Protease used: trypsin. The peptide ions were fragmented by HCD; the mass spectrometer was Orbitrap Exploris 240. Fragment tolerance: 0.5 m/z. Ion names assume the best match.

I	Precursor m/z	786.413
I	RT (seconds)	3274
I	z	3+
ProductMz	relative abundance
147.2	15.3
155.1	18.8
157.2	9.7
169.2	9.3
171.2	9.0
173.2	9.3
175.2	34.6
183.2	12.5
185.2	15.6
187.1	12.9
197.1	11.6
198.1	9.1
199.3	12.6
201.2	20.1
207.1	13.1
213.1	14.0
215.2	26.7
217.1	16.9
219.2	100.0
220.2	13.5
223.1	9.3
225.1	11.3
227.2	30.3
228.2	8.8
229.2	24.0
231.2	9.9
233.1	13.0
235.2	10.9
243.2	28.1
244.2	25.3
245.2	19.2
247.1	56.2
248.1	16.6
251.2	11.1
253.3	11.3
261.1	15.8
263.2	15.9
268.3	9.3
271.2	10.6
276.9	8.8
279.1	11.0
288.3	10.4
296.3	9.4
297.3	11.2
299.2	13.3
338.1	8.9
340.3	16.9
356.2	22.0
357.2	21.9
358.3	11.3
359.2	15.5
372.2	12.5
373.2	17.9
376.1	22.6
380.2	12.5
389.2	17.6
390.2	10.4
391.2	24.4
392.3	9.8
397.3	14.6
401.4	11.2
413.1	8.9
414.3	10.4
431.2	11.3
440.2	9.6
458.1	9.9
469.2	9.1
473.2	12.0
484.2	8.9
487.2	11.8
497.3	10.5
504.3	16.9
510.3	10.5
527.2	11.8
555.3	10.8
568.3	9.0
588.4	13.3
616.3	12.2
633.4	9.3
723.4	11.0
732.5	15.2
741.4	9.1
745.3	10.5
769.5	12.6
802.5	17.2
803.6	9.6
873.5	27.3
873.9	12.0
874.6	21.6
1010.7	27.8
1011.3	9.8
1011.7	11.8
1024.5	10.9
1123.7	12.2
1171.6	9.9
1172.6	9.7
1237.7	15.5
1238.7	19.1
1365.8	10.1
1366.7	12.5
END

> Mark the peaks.
y1+ = 175.2; y2+ = 288.3; y3+ = 401.4; y5+ = 616.3; y6+ = 745.3; y7+ = 802.5; y8+ = 873.5; y9+ = 1010.7; y10+ = 1123.7; y11+ = 1237.7; y12+ = 1365.8; b2+ = 247.1; b6+ = 732.5; y1-H2O+ = 157.2; y2-NH3+ = 271.2; b2-H2O+ = 229.2; a2+ = 219.2; y7+ M+1 = 803.6

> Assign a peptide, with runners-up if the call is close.
FVELDQFIQNLHAGENTIIR - very high

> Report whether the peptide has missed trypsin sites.
Count: 0.

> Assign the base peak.
The m/z 219.2 peak is a2+, meaning the first 2 residues (FV), charge 1+, minus CO.

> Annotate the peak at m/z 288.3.
The peak at m/z 288.3 belongs to y2+, i.e. the last 2 residues (IR), charge 1+.